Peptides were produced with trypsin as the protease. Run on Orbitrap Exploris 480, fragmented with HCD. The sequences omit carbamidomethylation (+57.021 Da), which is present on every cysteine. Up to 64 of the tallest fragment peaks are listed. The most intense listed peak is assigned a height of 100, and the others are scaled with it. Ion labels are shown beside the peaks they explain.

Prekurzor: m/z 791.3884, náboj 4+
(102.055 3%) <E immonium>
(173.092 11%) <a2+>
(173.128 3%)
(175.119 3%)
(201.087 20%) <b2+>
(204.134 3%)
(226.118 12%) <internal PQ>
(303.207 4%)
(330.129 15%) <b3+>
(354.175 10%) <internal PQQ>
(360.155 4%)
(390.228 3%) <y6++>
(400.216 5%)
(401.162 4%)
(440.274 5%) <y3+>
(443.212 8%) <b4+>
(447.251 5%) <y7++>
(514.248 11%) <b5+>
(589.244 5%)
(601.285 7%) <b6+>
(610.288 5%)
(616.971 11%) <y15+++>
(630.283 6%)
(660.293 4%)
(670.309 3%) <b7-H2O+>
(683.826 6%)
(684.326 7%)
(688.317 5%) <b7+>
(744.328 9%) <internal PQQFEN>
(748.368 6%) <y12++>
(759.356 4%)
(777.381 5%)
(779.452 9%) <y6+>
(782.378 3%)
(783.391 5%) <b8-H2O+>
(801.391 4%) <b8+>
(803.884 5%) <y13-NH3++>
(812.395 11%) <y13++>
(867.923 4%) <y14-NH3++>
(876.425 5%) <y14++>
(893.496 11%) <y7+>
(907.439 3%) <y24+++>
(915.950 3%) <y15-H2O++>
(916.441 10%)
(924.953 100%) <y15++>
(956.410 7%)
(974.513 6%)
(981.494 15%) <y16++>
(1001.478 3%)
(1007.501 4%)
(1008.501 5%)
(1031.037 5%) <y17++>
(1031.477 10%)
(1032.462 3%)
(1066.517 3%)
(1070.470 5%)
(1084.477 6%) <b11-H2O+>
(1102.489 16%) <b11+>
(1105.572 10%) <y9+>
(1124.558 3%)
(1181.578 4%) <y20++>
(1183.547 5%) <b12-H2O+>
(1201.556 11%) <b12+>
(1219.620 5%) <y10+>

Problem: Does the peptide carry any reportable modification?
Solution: Modifications to report: none.

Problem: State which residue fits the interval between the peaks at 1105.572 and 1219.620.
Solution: The residue mass of asparagine (N) is 114.043, which matches the gap of 114.048.

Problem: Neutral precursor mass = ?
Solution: Computed: 3161.524 Da. Method: (m/z − 1.00728) × 4.

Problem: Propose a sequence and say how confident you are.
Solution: AEELASSLDDAVIPQQFENPDNPEIHRK - confident, 99%

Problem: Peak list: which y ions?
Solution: y3, y6, y7, y9, y10, y12, y13, y14, y15, y16, y17, y20 and y24.

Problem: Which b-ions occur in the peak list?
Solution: b2, b3, b4, b5, b6, b7, b8, b11 and b12.

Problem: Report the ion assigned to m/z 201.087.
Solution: The annotation at m/z 201.087 is b2+, which stands for the first 2 residues (AE), charge 1+.